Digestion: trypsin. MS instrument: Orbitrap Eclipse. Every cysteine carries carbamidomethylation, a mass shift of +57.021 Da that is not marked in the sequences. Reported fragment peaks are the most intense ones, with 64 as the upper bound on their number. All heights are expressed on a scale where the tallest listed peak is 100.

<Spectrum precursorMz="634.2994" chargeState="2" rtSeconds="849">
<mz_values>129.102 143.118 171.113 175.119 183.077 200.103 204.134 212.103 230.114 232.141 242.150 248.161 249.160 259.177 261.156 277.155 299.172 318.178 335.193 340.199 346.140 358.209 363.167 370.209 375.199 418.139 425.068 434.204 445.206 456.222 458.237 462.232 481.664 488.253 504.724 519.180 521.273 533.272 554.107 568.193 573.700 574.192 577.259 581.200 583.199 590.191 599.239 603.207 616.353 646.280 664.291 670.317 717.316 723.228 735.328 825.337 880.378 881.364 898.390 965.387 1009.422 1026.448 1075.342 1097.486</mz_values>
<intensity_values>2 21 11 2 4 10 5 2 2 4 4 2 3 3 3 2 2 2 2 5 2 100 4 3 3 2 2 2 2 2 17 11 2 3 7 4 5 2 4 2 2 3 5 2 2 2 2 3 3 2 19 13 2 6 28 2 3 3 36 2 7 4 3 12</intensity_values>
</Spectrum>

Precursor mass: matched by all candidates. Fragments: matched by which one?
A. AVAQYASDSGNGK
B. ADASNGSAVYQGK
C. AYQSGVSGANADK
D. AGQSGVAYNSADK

The answer is A, AVAQYASDSGNGK.

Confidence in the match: 0.99
Ion assignments:
129.102 → y1-H2O
143.118 → a2
171.113 → b2
200.103 → internal AQ
204.134 → y2
242.150 → b3
299.172 → internal VAQ
318.178 → y3
363.167 → internal AQY
370.209 → b4
375.199 → y4
434.204 → internal AQYA
445.206 → y5-NH3
462.232 → y5
504.724 → y10-H2O 2+
533.272 → b5
577.259 → y6
646.280 → y7-H2O
664.291 → y7
717.316 → y8-H2O
735.328 → y8
880.378 → y9-H2O
881.364 → y9-NH3
898.390 → y9
1009.422 → y10-NH3
1026.448 → y10
1097.486 → y11